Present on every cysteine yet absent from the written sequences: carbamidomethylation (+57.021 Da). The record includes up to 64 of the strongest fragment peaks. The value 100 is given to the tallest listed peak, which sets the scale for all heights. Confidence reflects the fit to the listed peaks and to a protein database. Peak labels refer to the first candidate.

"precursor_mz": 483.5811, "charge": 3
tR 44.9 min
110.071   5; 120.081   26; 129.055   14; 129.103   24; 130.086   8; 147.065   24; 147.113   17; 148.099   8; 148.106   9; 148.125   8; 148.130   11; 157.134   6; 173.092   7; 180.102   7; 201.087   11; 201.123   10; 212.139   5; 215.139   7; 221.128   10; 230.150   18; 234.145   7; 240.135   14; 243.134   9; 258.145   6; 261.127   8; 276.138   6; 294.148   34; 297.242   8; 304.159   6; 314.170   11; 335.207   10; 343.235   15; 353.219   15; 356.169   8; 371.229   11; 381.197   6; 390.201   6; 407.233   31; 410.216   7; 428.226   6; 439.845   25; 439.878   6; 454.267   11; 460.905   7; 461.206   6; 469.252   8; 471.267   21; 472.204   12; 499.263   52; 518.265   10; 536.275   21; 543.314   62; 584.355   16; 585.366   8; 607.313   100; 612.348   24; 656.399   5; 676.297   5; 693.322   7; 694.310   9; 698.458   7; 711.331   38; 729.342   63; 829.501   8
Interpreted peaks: {"y1 +K": 147.113, "y2 +M[Oxidation]": 294.148, "y3 +I": 407.233, "y4 +E": 536.275, "y5 +A": 607.313, "y5++": 304.159, "b2 +EK": 258.145, "b3 +L": 371.229, "b6 +END": 729.342, "y1-H2O": 129.103, "y1-NH3": 130.086, "y2-H2O": 276.138, "y4-H2O": 518.265, "y5-CH4SO": 543.314, "y6-CH4SO": 656.399, "b2-H2O": 240.135, "b3-H2O": 353.219, "b6-H2O": 711.331, "b6-H2O++": 356.169, "a2": 230.150, "a3": 343.235, "internal-AE-CO": 173.092, "internal-AE": 201.087, "internal-LE-CO": 215.139, "internal-LE": 243.134, "internal-IM[Oxidation]": 261.127, "internal-IAE": 314.170, "internal-AEIM[Oxidation]": 461.206, "internal-LEND": 472.204}
Suggested sequence: EKLENDIAEIM[Oxidation]K
Est. probability: 0.99
Chemical formula: C61H105N15O23S
Explained intensity: 59%
Backbone bonds with an ion: 8 of 11
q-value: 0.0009
Protein match: CAP-Gly domain-containing linker protein 1 (CLIP1, P30622)
Position in protein: 924-935
Species: Homo sapiens
Precursor neutral mass: 1447.721 Da
Stretches of unproven order: E1-K2, E4-D6

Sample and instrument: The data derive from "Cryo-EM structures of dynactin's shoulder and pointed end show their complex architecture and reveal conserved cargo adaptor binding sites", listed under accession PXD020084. Source organism: Homo sapiens. Recorded for this sample: run type: fraction series; material: purified dynactin complex from brain; treatment: BS3 crosslinking; dose: 1.5 mM BS3; time: 2 hours crosslinking at 4 °C; extract: strong cation exchange crosslink enrichment; fraction: SCX fractions 18-19. Proteins were proteolysed with trypsin. Recorded on Orbitrap Fusion Lumos.